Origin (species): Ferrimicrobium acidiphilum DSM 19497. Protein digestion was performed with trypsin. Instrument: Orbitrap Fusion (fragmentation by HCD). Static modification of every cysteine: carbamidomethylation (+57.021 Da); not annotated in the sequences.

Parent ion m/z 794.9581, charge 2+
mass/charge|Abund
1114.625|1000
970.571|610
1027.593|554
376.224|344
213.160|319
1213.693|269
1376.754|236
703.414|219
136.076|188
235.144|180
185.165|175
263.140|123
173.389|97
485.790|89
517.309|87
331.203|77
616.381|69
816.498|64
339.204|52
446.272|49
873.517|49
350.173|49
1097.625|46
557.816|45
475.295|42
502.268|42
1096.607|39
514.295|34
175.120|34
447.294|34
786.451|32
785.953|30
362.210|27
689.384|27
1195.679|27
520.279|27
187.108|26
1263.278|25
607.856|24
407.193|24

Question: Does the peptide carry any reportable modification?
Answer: None.

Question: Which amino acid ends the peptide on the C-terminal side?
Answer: Arginine, symbol R.

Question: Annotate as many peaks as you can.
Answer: 136.08 = immonium Y, 175.12 = y1, 185.17 = a2, 187.11 = internal VS, 213.16 = b2, 235.14 = internal VY-CO, 263.14 = internal VY, 350.17 = internal YVS, 362.21 = internal VYV, 376.22 = b3, 407.19 = internal YVSG, 446.27 = y4, 475.30 = b4, 485.79 = y10++, 514.30 = y11++, 517.31 = y5, 557.82 = y12++, 616.38 = y6, 703.41 = y7, 785.95 = precursor-H2O++, 786.45 = precursor-NH3++, 816.50 = y8, 873.52 = y9, 970.57 = y10, 1027.59 = y11, 1096.61 = y12-H2O, 1114.63 = y12, 1195.68 = y13-H2O, 1213.69 = y13, 1376.75 = y14

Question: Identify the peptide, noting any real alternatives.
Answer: IVYVSGPGLSVASLAR
Certainty: secure, 99%

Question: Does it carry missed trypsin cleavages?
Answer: The peptide contains none.

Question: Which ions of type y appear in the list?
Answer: y1, y4, y5, y6, y7, y8, y9, y10, y11, y12, y13 and y14.

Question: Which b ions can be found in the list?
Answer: b2, b3 and b4.

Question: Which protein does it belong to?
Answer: Phosphodiester glycosidase domain-containing protein (FEAC_01260, A0A0D8FYJ1), residues 311 to 326.